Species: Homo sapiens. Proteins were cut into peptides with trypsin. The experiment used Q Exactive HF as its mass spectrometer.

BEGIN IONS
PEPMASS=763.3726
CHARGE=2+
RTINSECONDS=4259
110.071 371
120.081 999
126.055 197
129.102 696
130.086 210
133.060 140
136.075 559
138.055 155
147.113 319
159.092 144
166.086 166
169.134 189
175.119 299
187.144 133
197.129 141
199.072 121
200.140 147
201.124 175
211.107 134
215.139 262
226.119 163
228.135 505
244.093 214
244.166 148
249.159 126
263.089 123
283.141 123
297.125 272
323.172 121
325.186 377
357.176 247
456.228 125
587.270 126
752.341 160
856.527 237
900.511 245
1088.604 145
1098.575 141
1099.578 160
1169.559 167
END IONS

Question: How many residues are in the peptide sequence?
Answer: A total of 13 residues.

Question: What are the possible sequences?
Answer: INETTSKPVQMMF (99%)

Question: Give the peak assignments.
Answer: {"y1+": 166.09, "y2+": 297.13, "y6+": 752.34, "y10+": 1169.56, "b2+": 228.14, "b3+": 357.18, "b10+": 1098.58, "b2-NH3+": 211.11, "a2+": 200.14, "int PVQ": 325.19, "int PVQM": 456.23, "int PVQMM": 587.27, "F immonium": 120.08, "b10+ iso1": 1099.58}